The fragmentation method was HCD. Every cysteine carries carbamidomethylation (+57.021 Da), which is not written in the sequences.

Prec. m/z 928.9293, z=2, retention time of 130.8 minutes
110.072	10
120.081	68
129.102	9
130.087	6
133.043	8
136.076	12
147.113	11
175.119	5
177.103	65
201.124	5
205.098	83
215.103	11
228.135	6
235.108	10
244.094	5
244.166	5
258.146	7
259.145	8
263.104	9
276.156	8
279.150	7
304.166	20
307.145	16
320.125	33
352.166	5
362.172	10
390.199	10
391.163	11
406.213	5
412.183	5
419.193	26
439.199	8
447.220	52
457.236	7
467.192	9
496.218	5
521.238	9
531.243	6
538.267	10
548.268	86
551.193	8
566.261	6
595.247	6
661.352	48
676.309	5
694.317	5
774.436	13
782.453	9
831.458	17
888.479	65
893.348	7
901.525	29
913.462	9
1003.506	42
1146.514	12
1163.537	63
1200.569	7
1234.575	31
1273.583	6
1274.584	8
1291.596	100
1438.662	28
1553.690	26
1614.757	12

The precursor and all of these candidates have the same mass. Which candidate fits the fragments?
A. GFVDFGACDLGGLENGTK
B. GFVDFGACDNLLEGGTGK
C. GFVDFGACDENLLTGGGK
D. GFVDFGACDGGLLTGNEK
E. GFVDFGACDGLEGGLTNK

Answer: D
How many b and y ions does each candidate match? 15 for A, 16 for B, 13 for C, 20 for D and 14 for E.

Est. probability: 0.99
Fragment ions: immonium F 120.081 | y1-H2O 129.102 | y1-NH3 130.087 | immonium C(cam) 133.043 | y1 147.113 | a2 177.103 | b2 205.098 | int. VD 215.103 | int. GGL 228.135 | int. DF-CO 235.108 | int. NE 244.094 | y2-H2O 258.146 | int. DF 263.104 | y2 276.156 | b3 304.166 | int. DFG 320.125 | int. FVD 362.172 | y3 390.199 | int. DFGA 391.163 | b4 419.193 | y4 447.220 | y5-NH3 531.243 | a5 538.267 | y5 548.268 | b5 566.261 | y6 661.352 | b7-H2O 676.309 | b7 694.317 | y7 774.436 | y8 831.458 | y9 888.479 | y10 1003.506 | y11-NH3 1146.514 | y11 1163.537 | y12 1234.575 | y13-H2O 1273.583 | y13-H2O 13C 1274.584 | y13 1291.596 | y14 1438.662 | y15 1553.690